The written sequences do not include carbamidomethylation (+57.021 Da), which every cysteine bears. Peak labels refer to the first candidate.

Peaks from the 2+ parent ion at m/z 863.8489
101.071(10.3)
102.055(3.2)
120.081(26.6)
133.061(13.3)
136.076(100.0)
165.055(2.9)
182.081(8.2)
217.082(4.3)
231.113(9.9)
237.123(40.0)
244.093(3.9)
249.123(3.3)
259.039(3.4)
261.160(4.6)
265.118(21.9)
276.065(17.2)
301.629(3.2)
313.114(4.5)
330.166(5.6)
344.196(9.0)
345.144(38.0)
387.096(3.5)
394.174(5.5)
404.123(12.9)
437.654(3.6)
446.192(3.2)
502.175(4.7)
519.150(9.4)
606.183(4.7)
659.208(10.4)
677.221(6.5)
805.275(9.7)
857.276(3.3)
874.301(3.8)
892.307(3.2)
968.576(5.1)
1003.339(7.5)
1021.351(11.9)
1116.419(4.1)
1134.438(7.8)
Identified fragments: 182.08 (y1), 345.14 (y2), 446.19 (y3), 276.07 (b2), 404.12 (b3), 519.15 (b4), 606.18 (b5), 677.22 (b6), 805.28 (b7), 892.31 (b8), 1021.35 (b9), 1134.44 (b10), 387.10 (b3-NH3), 659.21 (b6-H2O), 874.30 (b8-H2O), 1003.34 (b9-H2O), 1116.42 (b10-H2O), 217.08 (int SE), 231.11 (int FT-H2O), 237.12 (int TY-CO), 244.09 (int QD), 249.12 (int FT), 261.16 (int LF), 265.12 (int TY), 330.17 (int SEL), 101.07 (imm Q), 102.06 (imm E), 120.08 (imm F), 136.08 (imm Y)
Assignment: DCQDSAQSELFTYY (confidence 99%)
Chemical formula: C74H103N17O29S; Mass error: +0.2 ppm; Share of listed intensity explained: 87%; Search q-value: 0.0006; Observed mass: 1725.683 Da; Residues the ladder does not order: D1-C2

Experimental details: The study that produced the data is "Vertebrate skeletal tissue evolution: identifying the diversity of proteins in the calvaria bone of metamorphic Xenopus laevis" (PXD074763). The origin of the sample is Xenopus laevis. Experimental condition: material: calvaria bone (frontoparietal); time: stage NF60 (metamorphic tadpole). Enzyme used for proteolysis: trypsin. Which instrument? Q Exactive HF-X. Multiply charged fragments may be listed at their singly charged m/z, since the data were charge-deconvoluted.